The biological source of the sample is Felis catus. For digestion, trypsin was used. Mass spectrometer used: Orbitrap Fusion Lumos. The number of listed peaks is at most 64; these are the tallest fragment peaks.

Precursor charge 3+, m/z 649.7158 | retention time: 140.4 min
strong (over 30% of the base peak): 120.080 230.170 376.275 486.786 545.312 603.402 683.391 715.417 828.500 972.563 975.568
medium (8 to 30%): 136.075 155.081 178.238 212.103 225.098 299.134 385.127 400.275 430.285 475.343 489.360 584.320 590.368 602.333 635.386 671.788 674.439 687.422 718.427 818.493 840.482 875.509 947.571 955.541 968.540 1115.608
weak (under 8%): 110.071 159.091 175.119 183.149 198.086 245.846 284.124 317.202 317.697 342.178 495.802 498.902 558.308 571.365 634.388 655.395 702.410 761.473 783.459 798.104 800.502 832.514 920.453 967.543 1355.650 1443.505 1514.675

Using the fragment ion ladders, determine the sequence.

The precursor sits at m/z 649.7158 with charge 3+, so the neutral mass is 1946.126 Da.

From a start of water plus a proton (19.018), the y ions read from the C-terminal end:
y1 376.275: +357.257 = K(+229.16)
y2 489.360: +113.085 = L/I
y3 603.402: +114.042 = N
y4 674.439: +71.037 = A
y5 761.473: +87.034 = S
y6 818.493: +57.020 = G
y7 875.509: +57.016 = G
y8 972.563: +97.054 = P
From the final y ion to the whole peptide (MH+): 974.57 = residues not identified by this step

b ions, from the N-terminus, starting at a proton (1.007):
b1 317.202: +316.195 = S with the terminal +229.16
b2 430.285: +113.083 = L/I
b3 545.312: +115.027 = perhaps D
b4 602.333: +57.021 = G
b5 715.417: +113.084 = L/I
b6 828.500: +113.083 = L/I
b7 975.568: +147.068 = F

That gives (+229.16)-SL<115.027>GLLFPGGSANLK(+229.16); these steps do not settle the rest. Each L may be isoleucine.

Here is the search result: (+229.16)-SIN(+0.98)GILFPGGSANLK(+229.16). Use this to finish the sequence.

N(+0.98) weighs 115.027, for the gap of 115.027.
Calculated mass 1946.124 Da; observed 1946.126 Da.

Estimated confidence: high
Annotation:
828.500 → b6
715.417 → b5
376.275 → y1
120.080 → F immonium
972.563 → y8
975.568 → b7
486.786 → y8 2+
545.312 → b3
230.170 → cleaved tag
603.402 → y3
489.360 → y2
602.333 → b4
875.509 → y7
947.571 → a7
674.439 → y4
687.422 → a5
584.320 → b4-H2O
430.285 → b2
212.103 → internal PGG
818.493 → y6
299.134 → internal PGGS
155.081 → internal PG
955.541 → y8-NH3
317.202 → b1
800.502 → a6
761.473 → y5